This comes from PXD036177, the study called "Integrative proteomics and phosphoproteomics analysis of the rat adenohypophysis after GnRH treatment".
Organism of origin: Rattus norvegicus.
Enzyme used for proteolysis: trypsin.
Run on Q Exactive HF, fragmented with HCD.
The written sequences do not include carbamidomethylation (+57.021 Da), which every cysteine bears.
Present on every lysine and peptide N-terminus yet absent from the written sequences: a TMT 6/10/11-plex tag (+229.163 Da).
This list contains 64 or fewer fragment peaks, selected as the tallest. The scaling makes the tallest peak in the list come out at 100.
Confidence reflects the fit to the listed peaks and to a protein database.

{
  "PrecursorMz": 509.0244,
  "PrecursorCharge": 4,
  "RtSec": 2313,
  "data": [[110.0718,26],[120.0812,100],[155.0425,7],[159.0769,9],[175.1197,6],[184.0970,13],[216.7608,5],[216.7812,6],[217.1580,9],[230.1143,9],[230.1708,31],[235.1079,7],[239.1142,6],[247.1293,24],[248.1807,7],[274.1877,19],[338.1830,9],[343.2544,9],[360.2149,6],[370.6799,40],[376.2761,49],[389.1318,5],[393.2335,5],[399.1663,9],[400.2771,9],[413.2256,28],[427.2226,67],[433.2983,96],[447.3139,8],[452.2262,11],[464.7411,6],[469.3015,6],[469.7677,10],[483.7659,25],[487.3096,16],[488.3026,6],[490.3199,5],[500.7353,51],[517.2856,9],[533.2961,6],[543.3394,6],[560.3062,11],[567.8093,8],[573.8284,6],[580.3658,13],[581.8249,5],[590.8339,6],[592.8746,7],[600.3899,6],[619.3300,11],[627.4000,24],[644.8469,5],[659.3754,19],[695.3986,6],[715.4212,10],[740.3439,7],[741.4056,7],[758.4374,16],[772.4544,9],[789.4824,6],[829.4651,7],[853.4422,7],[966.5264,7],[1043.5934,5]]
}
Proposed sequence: SHDGNLLVSADDFGK
Certainty: near certain, 99%
Competing matches: none
Mods: only the fixed ones
Monoisotopic mass: 2032.0631 Da
Precursor error: +2.6 ppm
Backbone bonds with an ion: 8 of 14
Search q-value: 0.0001
Precursor neutral mass: 2032.068 Da
Residues whose order the peaks leave open: S1-N5, S9-D11
Labelled peaks: 110.0718 (imm(H)), 120.0812 (imm(F)), 159.0769 (int SA), 230.1708 (tag ion), 370.6799 (b5++), 376.2761 (y1+), 389.1318 (int SADD), 427.2226 (b6++), 433.2983 (y2+), 483.7659 (b7++), 533.2961 (b8++), 567.8093 (b9-H2O++), 580.3658 (y3+), 581.8249 (y9-H2O++), 590.8339 (y9++), 695.3986 (y4+), 740.3439 (b5+), 853.4422 (b6+), 966.5264 (b7+)